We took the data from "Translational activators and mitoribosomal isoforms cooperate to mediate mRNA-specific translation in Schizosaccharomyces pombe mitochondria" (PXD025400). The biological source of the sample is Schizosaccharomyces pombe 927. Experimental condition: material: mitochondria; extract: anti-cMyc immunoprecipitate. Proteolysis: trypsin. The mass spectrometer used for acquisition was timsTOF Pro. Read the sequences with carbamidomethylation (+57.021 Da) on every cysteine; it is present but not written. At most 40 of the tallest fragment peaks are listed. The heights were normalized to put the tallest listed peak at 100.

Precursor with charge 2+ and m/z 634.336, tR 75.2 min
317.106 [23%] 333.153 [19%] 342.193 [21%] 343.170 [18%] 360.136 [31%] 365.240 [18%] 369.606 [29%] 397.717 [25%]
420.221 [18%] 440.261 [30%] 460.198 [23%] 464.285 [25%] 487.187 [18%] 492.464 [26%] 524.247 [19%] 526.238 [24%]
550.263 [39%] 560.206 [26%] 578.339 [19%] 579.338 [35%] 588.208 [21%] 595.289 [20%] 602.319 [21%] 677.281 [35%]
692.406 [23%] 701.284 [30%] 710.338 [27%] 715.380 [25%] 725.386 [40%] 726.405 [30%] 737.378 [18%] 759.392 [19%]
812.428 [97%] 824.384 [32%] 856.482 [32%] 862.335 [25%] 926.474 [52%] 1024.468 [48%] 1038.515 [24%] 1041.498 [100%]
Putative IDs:
1. LIDNSFNVFAK - confident, 99%
Calculated monoisotopic mass: 1266.6608 Da; Matched intensity: 34%; Backbone bonds with an ion: 5 of 10; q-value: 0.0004; From protein: Putative cell signaling protein (SPAC32A11.02c, Q10327); Order taken from the database: F6-N7, V8-K11
Interpreted peaks:
317.106 [23%](int(DNS)) 333.153 [19%](?) 342.193 [21%](?) 343.170 [18%](?) 360.136 [31%](?) 365.240 [18%](?) 369.606 [29%](?) 397.717 [25%](y7-H2O++)
420.221 [18%](?) 440.261 [30%](?) 460.198 [23%](?) 464.285 [25%](y4) 487.187 [18%](?) 492.464 [26%](?) 524.247 [19%](?) 526.238 [24%](?)
550.263 [39%](?) 560.206 [26%](?) 578.339 [19%](?) 579.338 [35%](?) 588.208 [21%](?) 595.289 [20%](?) 602.319 [21%](?) 677.281 [35%](?)
692.406 [23%](?) 701.284 [30%](?) 710.338 [27%](?) 715.380 [25%](?) 725.386 [40%](y6) 726.405 [30%](?) 737.378 [18%](?) 759.392 [19%](?)
812.428 [97%](y7) 824.384 [32%](?) 856.482 [32%](?) 862.335 [25%](?) 926.474 [52%](y8) 1024.468 [48%](y9-NH3) 1038.515 [24%](?) 1041.498 [100%](y9)